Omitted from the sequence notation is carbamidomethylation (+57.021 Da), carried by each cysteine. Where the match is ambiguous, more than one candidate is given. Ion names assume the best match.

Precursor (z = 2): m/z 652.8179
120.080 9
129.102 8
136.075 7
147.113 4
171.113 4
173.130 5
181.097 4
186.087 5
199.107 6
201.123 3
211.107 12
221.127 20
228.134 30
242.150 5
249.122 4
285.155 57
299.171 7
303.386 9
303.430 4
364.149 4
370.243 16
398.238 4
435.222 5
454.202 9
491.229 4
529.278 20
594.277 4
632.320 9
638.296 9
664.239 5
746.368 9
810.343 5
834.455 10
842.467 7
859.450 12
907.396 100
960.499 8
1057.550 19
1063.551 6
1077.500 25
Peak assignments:
imm(F): 120.08
y1-H2O: 129.10
y1: 147.11
int(GL): 171.11
int(QG): 186.09
b2-NH3: 211.11
b2: 228.13
b3: 285.16
int(QGL): 299.17
a4: 370.24
b4: 398.24
y8^2: 454.20
y4: 491.23
y11-H2O^2: 594.28
y5: 638.30
int(PGDFCS): 664.24
y7: 810.34
y8: 907.40
y10: 1077.50
Proposed peptides: {"VQGLPGDFCSPK": 0.99}
PTMs: only the fixed ones
Theoretical neutral mass: 1303.6231 Da
Precursor mass error: -1.4 ppm
Order taken from the database: V1-Q2, G6-D7, C9-P11
Probable co-eluting peptide: TFPTINPTTGEK, charge 2, m/z 653.34; its peaks: b2 249.12, y6 632.32, y7 746.37, y8 859.45, y9 960.50, y10 1057.55

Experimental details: The proteins had been digested by trypsin. Which fragmentation method? HCD.